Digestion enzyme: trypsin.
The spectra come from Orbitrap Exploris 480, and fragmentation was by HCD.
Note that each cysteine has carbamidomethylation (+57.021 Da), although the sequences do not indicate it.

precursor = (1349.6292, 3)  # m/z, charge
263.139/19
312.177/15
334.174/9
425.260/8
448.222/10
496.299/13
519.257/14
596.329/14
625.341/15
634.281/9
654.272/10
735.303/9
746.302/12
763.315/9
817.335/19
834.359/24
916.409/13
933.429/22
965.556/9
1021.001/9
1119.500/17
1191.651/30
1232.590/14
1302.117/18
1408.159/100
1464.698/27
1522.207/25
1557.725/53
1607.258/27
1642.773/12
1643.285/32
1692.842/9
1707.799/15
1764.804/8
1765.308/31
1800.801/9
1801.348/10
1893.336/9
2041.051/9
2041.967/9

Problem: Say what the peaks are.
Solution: 312.177: y2 +HR, 425.260: y3 +L, 496.299: y4 +A, 625.341: y5 +E, 965.556: y8 +NLI, 1191.651: y10 +PE, 596.329: y10^2, 1692.842: y15, 1021.001: y19^2, 1302.117: y24^2, 1408.159: y26^2 +PD, 1464.698: y27^2 +I, 1522.207: y28^2 +D, 1557.725: y29^2 +A, 1607.258: y30^2 +V, 1642.773: y31^2 +A, 1764.804: y33^2 +DE, 263.139: b2 +VY, 334.174: b3 +A, 448.222: b4 +N, 519.257: b5 +A, 634.281: b6 +D, 763.315: b7 +E, 834.359: b8 +A, 933.429: b9 +V, 1119.500: b11 +AD, 1232.590: b12 +I, 746.302: b7-NH3, 817.335: b8-NH3, 916.409: b9-NH3, 1643.285: y31^2+i, 1765.308: y33^2+i

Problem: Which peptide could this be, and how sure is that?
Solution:
#1 VYANADEAVADIPDGCTLMSGGFGLCGNPENLIEALHR (firm)

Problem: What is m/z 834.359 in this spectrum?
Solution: What appears at m/z 834.359 is b8, namely the first 8 residues (VYANADEA), charge 1+.